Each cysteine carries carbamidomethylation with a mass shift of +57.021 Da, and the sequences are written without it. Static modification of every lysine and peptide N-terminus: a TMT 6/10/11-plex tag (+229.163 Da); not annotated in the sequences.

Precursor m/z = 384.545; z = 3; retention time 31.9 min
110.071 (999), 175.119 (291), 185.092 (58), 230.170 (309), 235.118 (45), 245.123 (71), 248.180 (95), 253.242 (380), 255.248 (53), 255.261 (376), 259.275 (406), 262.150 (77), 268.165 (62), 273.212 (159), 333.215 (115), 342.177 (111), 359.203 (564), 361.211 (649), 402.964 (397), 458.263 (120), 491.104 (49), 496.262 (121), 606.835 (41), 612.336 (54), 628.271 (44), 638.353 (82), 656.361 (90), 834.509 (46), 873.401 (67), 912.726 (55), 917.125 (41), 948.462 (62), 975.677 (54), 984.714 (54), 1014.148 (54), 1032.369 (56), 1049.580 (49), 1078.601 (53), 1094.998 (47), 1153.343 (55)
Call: MPPTHPSR
Certainty: 0.99
Modifications: only the fixed ones; Chemical formula: C47[13C]4H83N14[15N]O13S; Theoretical neutral mass: 1150.6120 Da; Intensity explained: 57%; Protein: 14-3-3 protein epsilon (MGAL_10B073787, A0A8B6CCD5); Protein positions: 168-175; Taxon: Mytilus galloprovincialis; Order not fixed by the main ion series: P3-T4
Fragment annotation:
m/z 110.07: imm(H)
m/z 175.12: y1
m/z 185.09: PS internal
m/z 230.17: whole tag
m/z 235.12: HP internal
m/z 245.12: y2-NH3
m/z 262.15: y2
m/z 333.22: a1
m/z 342.18: y3-NH3
m/z 359.20: y3
m/z 361.21: b1
m/z 458.26: b2
m/z 496.26: y4
m/z 638.35: b4-H2O
m/z 656.36: b4

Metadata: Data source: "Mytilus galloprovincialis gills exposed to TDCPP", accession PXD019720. Material from Mytilus galloprovincialis was analysed. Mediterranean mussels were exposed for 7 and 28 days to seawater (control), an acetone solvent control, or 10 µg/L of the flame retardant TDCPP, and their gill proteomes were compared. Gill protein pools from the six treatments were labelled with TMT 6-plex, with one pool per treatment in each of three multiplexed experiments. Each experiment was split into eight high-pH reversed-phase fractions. Recorded for this sample: run type: fraction series; material: gills; mixed conditions: control, solvent control (acetone) and TDCPP 10 µg/L at 7 and 28 days; extract: high pH reversed-phase peptide fraction; fraction: fraction 8. The protease used was trypsin. Acquired on LTQ Orbitrap Elite.